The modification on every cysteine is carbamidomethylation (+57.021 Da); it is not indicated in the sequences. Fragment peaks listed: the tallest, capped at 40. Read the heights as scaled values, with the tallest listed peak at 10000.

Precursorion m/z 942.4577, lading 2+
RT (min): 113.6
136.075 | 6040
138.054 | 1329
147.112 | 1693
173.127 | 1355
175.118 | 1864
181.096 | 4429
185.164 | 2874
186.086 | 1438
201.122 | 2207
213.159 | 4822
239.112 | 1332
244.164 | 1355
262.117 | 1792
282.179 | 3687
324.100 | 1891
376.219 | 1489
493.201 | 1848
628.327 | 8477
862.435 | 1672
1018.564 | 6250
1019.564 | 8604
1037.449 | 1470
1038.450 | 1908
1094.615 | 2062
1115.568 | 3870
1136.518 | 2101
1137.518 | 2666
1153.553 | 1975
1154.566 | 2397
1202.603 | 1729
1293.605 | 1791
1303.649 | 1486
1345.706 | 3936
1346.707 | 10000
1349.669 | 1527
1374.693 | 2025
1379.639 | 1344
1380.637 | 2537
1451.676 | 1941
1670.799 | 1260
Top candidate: FNSSVFSPGVSFPPAESK [90%]
Mods: none
Monoisotopic mass: 1882.9101 Da
Mass error: -4.9 ppm
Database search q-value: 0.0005
Protein: Clustered mitochondria protein homolog (si:ch211-166a6.5, A0A671VX12)
Location: 690-707
Organism: Sparus aurata
Residues the ladder does not order: F1-N2, S3-V5, P8-V10, S11-F12, P13-S17
Fragment matches:
  628.327 y6
  1115.568 y11
  262.117 b2
  1202.603 y12
  147.112 y1
  862.435 y8
  1349.669 y13
Probably co-isolated: LSVMASGVVSTIQDHYSS, charge 2, m/z 940.96; its peaks: b2 201.122, y4 493.201, y9 1037.449, y10 1136.518, y13 1379.639

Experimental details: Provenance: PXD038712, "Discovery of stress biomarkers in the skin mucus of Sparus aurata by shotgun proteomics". The sample material stems from Sparus aurata. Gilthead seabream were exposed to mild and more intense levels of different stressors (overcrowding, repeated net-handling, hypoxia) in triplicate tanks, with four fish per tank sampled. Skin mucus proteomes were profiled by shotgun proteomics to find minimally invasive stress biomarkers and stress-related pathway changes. Experimental condition: material: skin mucus; treatment: hypoxia. Digest: trypsin. Analysis was carried out on Q Exactive.